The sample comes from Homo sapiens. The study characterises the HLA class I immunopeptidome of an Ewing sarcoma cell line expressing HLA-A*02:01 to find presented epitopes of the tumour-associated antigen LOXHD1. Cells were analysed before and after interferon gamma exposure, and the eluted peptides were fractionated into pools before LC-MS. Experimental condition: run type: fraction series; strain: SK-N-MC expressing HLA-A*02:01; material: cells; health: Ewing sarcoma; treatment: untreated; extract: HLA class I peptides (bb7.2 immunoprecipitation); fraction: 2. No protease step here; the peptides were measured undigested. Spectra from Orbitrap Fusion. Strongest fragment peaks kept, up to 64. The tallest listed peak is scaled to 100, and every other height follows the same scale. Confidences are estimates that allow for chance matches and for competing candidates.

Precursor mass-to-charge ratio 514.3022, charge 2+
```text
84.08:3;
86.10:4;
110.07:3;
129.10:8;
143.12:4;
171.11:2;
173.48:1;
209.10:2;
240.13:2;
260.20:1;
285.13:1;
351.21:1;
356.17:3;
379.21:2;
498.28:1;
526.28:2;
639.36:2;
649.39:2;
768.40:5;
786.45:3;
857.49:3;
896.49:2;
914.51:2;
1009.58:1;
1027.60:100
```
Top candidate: GIAHFLEKL (secure)
Theoretical neutral mass: 1026.5862 Da
Cleavages seen: 7 of 8
Source protein: Mitochondrial-processing peptidase subunit alpha (PMPCA, Q10713)
Protein's organism: Homo sapiens
Neutral mass: 1026.590 Da
Residues the ladder does not order: G1-I2
Interpreted peaks: 1027.60 prec | 768.40 b7 | 143.12 a2 | 86.10 imm L/I | 857.49 y7 | 84.08 imm K-NH3 | 110.07 imm H | 356.17 internal AHF | 786.45 y6 | 639.36 b6 | 896.49 b8 | 526.28 b5 | 649.39 y5 | 379.21 b4 | 171.11 b2 | 498.28 a5 | 351.21 a4 | 260.20 y2